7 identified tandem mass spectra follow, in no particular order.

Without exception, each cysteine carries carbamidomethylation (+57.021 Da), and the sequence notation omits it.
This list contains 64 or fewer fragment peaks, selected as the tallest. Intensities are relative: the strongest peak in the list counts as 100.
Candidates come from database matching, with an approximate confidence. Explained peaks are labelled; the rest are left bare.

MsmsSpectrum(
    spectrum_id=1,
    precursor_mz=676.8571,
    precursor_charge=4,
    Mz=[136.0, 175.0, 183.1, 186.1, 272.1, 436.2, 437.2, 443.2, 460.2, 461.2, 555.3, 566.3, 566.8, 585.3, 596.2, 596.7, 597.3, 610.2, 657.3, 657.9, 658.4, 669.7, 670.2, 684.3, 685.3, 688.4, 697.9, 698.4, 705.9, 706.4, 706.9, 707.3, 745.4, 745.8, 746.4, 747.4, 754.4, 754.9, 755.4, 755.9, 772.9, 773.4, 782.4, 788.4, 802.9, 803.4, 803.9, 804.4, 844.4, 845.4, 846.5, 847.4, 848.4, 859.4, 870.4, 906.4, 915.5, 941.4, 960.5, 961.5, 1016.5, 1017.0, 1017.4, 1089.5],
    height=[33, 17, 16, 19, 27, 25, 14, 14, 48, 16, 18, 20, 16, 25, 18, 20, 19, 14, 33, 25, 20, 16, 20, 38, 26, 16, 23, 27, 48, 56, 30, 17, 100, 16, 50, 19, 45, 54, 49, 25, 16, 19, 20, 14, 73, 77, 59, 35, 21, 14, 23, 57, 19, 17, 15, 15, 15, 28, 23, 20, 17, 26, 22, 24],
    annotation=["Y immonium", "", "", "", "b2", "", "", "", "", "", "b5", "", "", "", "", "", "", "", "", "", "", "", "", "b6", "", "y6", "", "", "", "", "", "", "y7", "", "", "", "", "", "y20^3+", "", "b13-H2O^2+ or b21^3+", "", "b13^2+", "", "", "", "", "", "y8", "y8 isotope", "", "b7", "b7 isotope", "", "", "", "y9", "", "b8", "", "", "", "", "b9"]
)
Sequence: RN[+0.9840]GILEYIEKDETINAVGGLEELK (0.95)

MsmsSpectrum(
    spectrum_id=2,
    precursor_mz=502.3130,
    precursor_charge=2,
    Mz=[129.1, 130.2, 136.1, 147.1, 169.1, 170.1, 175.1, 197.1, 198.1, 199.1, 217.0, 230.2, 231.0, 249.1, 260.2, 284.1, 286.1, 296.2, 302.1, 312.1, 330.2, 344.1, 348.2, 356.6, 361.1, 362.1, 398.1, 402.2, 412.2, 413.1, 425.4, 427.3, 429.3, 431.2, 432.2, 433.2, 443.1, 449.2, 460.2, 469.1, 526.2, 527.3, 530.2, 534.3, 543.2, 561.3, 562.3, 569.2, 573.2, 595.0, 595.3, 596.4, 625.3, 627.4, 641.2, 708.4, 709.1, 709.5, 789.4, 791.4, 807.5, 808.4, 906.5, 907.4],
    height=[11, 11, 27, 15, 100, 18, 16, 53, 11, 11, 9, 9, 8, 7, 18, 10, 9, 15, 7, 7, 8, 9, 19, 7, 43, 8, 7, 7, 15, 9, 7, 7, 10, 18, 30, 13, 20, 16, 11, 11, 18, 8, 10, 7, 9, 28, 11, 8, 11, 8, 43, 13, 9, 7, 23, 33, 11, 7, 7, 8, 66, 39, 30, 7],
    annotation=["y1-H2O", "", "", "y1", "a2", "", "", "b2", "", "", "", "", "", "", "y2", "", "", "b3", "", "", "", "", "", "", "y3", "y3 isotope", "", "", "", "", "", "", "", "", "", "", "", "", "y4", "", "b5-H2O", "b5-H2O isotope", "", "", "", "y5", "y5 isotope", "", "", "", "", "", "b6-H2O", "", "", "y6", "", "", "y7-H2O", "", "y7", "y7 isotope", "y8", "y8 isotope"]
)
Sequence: PVVFTVTLK (0.99)

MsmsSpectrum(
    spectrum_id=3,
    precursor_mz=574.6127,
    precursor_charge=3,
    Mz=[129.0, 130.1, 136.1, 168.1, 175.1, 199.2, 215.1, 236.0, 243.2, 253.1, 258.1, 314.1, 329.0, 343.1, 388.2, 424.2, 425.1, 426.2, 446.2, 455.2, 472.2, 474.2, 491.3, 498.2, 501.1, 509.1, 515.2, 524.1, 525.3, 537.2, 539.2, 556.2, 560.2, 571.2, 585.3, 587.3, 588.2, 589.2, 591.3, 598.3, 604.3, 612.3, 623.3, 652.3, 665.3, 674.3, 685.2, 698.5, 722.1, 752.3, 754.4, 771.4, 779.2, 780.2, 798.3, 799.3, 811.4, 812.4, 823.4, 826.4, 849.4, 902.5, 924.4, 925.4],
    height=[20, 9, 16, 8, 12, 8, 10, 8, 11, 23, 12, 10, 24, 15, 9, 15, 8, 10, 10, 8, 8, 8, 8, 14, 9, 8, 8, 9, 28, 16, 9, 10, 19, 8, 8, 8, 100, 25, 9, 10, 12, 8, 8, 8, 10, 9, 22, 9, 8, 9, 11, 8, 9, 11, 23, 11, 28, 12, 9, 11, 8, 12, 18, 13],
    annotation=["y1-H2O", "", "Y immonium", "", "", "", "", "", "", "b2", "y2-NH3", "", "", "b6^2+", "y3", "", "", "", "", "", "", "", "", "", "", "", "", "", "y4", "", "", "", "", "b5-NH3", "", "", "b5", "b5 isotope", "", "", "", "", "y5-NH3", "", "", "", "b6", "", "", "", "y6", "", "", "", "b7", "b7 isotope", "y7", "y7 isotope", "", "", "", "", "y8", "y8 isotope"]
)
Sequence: DHN[+0.9840]GYPLLGNDHLQK (0.95)

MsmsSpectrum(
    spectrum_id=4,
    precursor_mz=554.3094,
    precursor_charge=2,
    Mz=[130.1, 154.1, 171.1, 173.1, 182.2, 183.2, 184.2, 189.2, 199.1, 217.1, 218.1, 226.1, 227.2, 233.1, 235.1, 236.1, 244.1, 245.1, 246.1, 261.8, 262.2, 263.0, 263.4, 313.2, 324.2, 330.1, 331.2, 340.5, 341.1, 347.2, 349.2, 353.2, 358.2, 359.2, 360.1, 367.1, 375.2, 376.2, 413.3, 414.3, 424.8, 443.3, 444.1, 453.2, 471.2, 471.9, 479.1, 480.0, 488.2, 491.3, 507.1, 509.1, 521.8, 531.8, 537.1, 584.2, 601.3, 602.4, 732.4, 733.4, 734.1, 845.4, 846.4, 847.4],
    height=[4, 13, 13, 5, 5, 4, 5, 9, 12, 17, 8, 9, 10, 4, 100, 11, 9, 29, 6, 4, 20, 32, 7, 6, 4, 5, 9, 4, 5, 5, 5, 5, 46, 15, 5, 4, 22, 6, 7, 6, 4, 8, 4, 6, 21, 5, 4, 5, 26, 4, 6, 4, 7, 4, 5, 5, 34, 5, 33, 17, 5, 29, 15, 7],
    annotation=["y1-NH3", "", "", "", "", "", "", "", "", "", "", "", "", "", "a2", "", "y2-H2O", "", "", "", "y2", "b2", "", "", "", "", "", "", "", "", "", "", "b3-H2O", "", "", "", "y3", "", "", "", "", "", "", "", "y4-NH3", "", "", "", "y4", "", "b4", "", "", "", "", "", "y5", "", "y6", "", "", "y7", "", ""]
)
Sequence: N[+0.9840]FLMLLIDK (0.95)

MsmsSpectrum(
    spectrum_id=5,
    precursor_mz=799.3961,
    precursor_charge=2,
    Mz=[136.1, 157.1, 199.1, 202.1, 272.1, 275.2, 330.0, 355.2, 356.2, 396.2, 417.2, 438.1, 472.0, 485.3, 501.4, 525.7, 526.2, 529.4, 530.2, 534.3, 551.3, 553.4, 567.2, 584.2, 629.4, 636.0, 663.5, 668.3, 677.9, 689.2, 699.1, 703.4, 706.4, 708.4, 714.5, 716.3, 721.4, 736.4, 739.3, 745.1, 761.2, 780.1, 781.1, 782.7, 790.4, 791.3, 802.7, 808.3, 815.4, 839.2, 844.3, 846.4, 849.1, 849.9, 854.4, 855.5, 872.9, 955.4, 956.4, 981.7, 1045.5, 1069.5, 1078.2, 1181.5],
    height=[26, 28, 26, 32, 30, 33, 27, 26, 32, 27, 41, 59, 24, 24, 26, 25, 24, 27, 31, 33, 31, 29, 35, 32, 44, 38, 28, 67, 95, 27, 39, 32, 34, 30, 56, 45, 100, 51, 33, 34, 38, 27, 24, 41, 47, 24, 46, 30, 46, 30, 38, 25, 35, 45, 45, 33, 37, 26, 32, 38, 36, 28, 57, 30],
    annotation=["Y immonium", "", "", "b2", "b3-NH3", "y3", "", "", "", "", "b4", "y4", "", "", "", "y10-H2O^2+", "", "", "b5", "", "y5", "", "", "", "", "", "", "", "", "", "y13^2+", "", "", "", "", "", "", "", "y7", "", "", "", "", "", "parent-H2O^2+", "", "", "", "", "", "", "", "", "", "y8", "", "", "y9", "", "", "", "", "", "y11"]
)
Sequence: SNSQLLTN[+0.9840]GMLYGAK (0.98)

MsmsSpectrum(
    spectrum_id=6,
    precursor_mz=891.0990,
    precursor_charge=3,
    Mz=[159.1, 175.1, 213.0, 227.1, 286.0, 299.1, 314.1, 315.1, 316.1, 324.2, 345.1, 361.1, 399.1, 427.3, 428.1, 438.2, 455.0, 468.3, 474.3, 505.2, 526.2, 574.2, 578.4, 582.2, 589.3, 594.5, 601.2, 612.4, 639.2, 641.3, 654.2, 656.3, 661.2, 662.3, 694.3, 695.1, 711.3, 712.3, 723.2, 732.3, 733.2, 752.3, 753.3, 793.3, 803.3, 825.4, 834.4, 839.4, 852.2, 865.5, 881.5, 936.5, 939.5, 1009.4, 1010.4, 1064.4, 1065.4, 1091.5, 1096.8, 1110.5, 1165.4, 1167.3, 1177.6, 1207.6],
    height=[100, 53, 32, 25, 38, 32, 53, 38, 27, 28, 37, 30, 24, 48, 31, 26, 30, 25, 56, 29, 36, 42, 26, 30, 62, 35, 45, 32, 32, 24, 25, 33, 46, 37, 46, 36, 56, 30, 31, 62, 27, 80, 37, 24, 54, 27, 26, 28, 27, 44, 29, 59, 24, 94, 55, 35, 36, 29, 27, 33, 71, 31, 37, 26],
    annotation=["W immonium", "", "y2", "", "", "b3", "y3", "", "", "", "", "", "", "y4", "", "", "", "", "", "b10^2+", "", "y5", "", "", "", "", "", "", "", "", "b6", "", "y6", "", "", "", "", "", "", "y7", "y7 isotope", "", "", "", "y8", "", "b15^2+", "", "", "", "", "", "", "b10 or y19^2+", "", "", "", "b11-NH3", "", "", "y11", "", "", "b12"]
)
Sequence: IGQPEEVANAVVWLCSDAASFITGH (0.99)

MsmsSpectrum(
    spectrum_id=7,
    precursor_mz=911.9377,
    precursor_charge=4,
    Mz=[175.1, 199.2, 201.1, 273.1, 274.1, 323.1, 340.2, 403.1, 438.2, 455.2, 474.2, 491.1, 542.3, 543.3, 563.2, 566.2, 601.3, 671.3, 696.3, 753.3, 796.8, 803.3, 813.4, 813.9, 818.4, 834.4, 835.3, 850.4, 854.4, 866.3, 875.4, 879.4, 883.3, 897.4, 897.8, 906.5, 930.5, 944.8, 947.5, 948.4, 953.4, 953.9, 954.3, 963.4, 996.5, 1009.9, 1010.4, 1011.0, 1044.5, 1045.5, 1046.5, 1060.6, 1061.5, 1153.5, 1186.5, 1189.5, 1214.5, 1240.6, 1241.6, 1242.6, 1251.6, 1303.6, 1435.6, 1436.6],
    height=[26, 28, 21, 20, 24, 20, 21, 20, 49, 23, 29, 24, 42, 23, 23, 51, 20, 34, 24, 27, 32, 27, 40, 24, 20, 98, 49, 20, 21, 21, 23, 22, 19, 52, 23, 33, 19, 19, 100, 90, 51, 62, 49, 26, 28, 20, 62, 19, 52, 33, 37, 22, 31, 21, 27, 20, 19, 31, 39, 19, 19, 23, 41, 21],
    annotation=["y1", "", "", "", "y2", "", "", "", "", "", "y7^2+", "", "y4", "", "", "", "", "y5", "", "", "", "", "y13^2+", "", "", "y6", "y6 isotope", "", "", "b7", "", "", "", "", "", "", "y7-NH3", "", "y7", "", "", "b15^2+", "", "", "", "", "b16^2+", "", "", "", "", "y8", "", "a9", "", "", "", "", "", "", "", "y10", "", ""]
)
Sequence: IPYDDFDWENDRPLEIPPQDQIIYEMHVR with an M+1 precursor (0.90)

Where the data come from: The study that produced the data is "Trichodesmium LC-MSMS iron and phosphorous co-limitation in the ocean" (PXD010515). Source organism: Trichodesmium erythraeum IMS101. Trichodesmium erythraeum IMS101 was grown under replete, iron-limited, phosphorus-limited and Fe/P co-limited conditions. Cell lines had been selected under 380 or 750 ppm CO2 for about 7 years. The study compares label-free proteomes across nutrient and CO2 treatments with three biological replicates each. Recorded for this sample: strain: IMS101. The protease used was trypsin. Spectra from Orbitrap Fusion. Fragment m/z values are accurate only to about 0.5.